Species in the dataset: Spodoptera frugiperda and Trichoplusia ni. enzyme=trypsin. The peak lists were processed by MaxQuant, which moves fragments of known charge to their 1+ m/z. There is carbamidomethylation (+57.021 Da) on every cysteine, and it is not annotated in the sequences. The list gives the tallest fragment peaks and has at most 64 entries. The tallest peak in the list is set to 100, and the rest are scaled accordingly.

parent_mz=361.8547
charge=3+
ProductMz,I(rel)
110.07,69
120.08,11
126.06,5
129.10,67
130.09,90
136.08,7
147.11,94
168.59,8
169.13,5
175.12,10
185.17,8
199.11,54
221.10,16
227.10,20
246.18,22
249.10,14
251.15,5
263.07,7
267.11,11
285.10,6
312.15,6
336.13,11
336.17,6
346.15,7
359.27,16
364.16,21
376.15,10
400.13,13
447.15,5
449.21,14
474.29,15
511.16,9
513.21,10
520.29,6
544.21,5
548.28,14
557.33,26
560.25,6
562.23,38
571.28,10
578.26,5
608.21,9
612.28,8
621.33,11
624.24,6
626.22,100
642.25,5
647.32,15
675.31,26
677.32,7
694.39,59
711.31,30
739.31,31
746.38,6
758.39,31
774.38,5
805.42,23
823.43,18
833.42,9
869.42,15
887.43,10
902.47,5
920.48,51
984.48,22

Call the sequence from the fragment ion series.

The precursor sits at m/z 361.8547 with charge 3+, so the neutral mass is 1082.542 Da.

Stepping through the y ions from the C-terminus, beginning from water plus a proton (19.018):
y1 147.11: +128.09 = K
y2 246.18: +99.07 = V
y3 359.27: +113.09 = L/I
y4 474.29: +115.02 = D
y5 621.33: +147.04 = M(+15.99)
y6 758.39: +137.06 = H
y7 887.43: +129.04 = E
y8 984.48: +97.05 = P
From the last y ion to the intact peptide (MH+): 99.07 = V

Spectrum assigned to VPEHM(ox)DLVK (calc. 1082.543 Da). The steps do not tell L from I, so the letters chosen there are not shown by the ladders.

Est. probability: 99%
Explained peaks: 147.11 = y1 +K, 246.18 = y2 +V, 359.27 = y3 +L, 474.29 = y4 +D, 621.33 = y5 +M(ox), 758.39 = y6 +H, 887.43 = y7 +E, 984.48 = y8 +P, 129.10 = y1-H2O, 130.09 = y1-NH3, 557.33 = y5-CH4SO, 694.39 = y6-CH4SO, 823.43 = y7-CH4SO, 869.42 = y7-H2O, 920.48 = y8-CH4SO, 774.38 = b7-CH4SO, 169.13 = a2, 346.15 = internal-PEH-H2O, 364.16 = internal-PEH, 376.15 = internal-M(ox)DL, 400.13 = internal-HM(ox)D, 513.21 = internal-HM(ox)DL, 626.22 = internal-PEHM(ox)D, 739.31 = internal-PEHM(ox)DL, 110.07 = imm H